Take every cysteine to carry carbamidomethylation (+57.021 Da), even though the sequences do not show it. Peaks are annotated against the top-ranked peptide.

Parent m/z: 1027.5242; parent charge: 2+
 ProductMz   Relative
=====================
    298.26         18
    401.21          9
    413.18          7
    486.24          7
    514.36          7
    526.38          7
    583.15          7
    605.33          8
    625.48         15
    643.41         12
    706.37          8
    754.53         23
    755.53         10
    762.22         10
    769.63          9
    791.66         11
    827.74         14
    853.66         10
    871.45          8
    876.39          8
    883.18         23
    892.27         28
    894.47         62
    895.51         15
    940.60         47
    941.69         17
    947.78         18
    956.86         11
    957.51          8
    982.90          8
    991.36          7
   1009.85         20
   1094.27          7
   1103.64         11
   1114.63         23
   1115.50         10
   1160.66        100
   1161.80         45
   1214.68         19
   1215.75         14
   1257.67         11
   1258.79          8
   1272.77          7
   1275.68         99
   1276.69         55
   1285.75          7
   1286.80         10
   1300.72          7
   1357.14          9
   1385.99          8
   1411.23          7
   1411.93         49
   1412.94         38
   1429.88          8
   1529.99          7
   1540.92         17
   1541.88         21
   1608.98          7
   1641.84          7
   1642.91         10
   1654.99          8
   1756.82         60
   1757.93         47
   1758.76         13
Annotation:
- 1160.66: y10
- 1275.68: y11
- 894.47: b8
- 1756.82: b16
- 1276.69: y11 iso1
- 1411.93: y12
- 1757.93: b16 iso1
- 940.60: y8
- 1161.80: y10 iso1
- 1412.94: y12 iso1
- 892.27: y15²⁺
- 754.53: y6
- 1114.63: b10
- 883.18: y15-H2O²⁺
- 1541.88: y13 iso1
- 947.78: y16-H2O²⁺
- 298.26: y2
- 941.69: y8 iso1
- 1540.92: y13
- 895.51: b8 iso1
- 625.48: y5
- 827.74: y14²⁺
- 643.41: b6
- 1103.64: y9
- 1257.67: y11-H2O
- 956.86: y16²⁺
- 853.66: y7
- 1115.50: b10 iso1
- 755.53: y6 iso1
- 401.21: b4
- 1258.79: y11-H2O iso1
- 706.37: y12²⁺ or b13-H2O²⁺
- 876.39: b8-H2O
- 1429.88: b13
- 413.18: y3
- 514.36: b5
- 1272.77: a12
- 526.38: y4
- 1641.84: b15
- 1300.72: b12
- 486.24: a5
Suggested sequence: AAEELEK[Label:13C(6)15N(2)]DGYSVEVIDLR[Label:13C(6)15N(4)]
P(correct): 99%
Modified residues: a heavy SILAC label on K7 and a heavy SILAC label on R18
Formula: C76[13C]12H142N16[15N]6O33
Calculated monoisotopic mass: 2053.0334 Da
Explained intensity: 82%
Bonds covered: 15 of 17
Residues whose order the peaks leave open: L17-R18

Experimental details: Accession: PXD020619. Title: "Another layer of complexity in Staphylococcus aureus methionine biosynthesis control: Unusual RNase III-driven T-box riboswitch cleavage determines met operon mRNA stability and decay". The material is from Staphylococcus aureus subsp. aureus str. Newman. Conditions of this sample: strain: Newman; material: cells; medium: chemically defined medium without methionine; treatment: methionine addition after methionine deprivation; dose: 10 mM methionine. Proteins were cut into peptides with trypsin. Fragment m/z values are accurate only to about 0.5.